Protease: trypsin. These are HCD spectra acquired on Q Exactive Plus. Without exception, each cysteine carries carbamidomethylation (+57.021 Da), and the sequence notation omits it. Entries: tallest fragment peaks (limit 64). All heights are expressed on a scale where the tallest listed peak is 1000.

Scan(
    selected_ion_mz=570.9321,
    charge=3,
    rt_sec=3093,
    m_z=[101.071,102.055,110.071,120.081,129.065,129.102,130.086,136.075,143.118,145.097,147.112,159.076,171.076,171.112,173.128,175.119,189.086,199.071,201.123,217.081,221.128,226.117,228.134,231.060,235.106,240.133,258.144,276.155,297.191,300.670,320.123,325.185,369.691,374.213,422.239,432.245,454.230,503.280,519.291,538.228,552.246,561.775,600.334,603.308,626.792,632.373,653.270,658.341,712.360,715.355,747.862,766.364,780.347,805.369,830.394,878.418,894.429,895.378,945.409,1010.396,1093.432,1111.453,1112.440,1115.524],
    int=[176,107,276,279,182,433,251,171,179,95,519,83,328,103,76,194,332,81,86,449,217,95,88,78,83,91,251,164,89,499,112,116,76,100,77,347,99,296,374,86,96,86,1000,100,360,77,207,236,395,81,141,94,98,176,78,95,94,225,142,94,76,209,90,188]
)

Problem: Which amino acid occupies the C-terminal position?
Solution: Lysine, K.

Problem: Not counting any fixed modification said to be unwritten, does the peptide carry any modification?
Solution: None.

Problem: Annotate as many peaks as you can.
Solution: y(6) 600.334, y(1) 147.112, y(6)++ 300.670, b(2) 217.081, y(1)-H2O 129.102, y(12)++ 626.792, y(4) 432.245, a(2) 189.086, y(5) 503.280, imm. H 110.071, y(1)-NH3 130.086, y(2)-H2O 258.144, b(10) 1111.453, y(11) 1115.524, internal AG 129.065, internal GI-CO 143.118, internal AG-CO 101.071, y(15)++ 805.369, y(2) 276.155, y(9) 945.409, y(14)++ 747.862, internal PAGV 325.185, imm. E 102.055, internal GI 171.112, internal PAGVE 454.230, internal PAG 226.117, b(7) 766.364, internal AGV 228.134, b(2)-H2O 199.071, y(7) 715.355, internal DD 231.060, y(8) 830.394, b(10)-H2O 1093.432

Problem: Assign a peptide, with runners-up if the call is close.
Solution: TDLEHGIDDDPAGVEK
P(correct): 0.99

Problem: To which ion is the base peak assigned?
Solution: m/z 600.334, ion y(6), the last 6 residues (PAGVEK), charge 1+.

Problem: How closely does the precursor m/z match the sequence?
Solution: Theoretical m/z 570.9321; mass error 0.0 ppm.

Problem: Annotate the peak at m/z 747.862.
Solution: m/z 747.862 is assigned as y(14)++, that is, the last 14 residues (LEHGIDDDPAGVEK), charge 2+.

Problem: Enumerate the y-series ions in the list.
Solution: y1, y2, y4, y5, y6, y7, y8, y9, y11, y12, y14 and y15.